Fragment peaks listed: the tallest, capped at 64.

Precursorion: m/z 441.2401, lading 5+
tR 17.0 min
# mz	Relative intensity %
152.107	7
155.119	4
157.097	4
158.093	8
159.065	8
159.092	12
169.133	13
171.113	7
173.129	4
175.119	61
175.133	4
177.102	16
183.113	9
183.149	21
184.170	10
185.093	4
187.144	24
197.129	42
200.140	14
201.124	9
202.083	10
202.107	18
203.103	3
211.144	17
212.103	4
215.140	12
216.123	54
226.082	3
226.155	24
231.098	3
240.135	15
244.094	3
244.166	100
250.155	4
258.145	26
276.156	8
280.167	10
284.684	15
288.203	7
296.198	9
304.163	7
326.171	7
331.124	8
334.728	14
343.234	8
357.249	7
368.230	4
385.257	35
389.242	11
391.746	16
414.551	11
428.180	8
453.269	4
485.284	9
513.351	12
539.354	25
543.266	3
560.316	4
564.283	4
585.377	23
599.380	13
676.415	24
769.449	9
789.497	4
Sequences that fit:
1) KERWQ(deam)RTPSNELYKPLR, probability 60%
2) KERWQRTPSNELYKPLR at M+1, probability 20%
3) KERWQRTPSN(deam)ELYKPLR, probability 20%
Marked peaks (top candidate): y1 = 175.119 | y3 = 385.257 | b2 = 258.145 | y5 = 676.415 | b2-H2O = 240.135 | immonium W = 159.092 | y4 = 513.351 | y1-NH3 = 158.093 | int(PSNE) = 428.180 | int(SNE) = 331.124 | y2 = 288.203 | y6 = 789.497 | y9++ = 560.316 | y3-NH3 = 368.230

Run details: The sample material stems from Homo sapiens. The study asks whether protein cargo in exosomes stays ubiquitylated, by profiling the proteome and ubiquitylation sites of human urinary exosomes. Exosome proteins were fractionated and analysed as a total proteome. Ubiquitin-remnant peptides were enriched by immunoprecipitation to map ubiquitylation sites and linkage types. Conditions of this sample: material: urinary exosomes. MS2 fragmentation method: HCD.